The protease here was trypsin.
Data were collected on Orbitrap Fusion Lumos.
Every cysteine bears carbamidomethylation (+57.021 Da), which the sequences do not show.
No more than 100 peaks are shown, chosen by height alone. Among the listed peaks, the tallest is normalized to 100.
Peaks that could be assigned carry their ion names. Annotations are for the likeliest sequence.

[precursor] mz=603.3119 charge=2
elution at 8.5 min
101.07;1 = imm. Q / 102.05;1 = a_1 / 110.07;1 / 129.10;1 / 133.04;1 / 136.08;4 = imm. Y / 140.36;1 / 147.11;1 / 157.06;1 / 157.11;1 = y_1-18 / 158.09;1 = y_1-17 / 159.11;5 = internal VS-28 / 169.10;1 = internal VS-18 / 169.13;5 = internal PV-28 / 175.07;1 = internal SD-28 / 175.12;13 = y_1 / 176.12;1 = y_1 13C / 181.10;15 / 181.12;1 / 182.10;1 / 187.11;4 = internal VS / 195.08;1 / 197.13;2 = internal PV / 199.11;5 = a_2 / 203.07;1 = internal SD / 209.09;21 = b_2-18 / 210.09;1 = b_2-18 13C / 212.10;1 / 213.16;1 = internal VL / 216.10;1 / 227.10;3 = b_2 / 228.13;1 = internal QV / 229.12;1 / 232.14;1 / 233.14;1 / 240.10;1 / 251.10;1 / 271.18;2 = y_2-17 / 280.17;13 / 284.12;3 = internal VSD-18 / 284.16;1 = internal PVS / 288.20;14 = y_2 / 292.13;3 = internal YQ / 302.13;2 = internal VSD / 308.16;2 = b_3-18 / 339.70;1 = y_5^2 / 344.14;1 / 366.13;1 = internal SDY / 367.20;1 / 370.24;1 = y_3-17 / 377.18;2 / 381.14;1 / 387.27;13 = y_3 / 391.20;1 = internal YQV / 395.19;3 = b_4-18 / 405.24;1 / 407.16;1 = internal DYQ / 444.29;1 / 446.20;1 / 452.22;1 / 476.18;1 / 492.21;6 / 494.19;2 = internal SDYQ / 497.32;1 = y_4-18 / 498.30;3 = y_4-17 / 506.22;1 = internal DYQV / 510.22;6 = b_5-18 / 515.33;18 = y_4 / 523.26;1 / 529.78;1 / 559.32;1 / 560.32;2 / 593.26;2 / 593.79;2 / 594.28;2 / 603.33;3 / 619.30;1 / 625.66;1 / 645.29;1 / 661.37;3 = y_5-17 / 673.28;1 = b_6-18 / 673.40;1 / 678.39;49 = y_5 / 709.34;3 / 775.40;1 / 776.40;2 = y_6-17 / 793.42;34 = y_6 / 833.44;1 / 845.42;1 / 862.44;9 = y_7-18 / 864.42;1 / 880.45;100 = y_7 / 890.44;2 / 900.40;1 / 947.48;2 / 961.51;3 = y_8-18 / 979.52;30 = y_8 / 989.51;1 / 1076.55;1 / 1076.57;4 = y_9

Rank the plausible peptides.
EPVSDYQVLR
Confidence: almost certain

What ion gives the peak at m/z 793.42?
That peak, m/z 793.42, is y_6: the last 6 residues (DYQVLR), charge 1+.